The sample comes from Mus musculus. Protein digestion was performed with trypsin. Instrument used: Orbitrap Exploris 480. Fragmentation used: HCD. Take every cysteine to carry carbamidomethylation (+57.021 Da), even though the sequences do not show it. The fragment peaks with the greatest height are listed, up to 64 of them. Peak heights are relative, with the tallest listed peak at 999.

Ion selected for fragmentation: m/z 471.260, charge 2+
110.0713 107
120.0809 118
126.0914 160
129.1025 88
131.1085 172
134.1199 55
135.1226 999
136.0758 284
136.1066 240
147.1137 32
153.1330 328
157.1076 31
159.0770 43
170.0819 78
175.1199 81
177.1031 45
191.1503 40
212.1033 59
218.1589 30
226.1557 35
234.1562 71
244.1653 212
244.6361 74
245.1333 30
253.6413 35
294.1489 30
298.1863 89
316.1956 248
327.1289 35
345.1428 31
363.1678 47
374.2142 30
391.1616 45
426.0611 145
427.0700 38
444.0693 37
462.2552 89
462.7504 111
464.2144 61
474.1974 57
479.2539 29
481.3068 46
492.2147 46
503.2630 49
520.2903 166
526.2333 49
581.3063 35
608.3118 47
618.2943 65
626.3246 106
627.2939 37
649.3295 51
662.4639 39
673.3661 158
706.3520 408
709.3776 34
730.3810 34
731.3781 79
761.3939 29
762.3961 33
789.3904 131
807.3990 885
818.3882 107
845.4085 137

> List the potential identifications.
1) K[Label:13C(6)]TGEGFYK[Label:13C(6)], probability 0.99

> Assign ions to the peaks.
mz,ion
153.13,y(1)
316.20,y(2)
520.29,y(4)
649.33,y(5)
706.35,y(6)
807.40,y(7)
479.25,b(5)
626.32,b(6)
789.39,b(7)
135.12,y(1)-H2O
136.11,y(1)-NH3
298.19,y(2)-H2O
503.26,y(4)-NH3
218.16,b(2)-H2O
608.31,b(6)-H2O
761.39,a(7)
462.26,precursor-H2O++
462.75,precursor-NH3++
159.08,int TG
345.14,int TGEG
391.16,int GEGF
120.08,imm(F)
136.08,imm(Y)

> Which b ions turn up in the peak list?
b5, b6 and b7.

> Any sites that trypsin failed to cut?
No missed cleavages.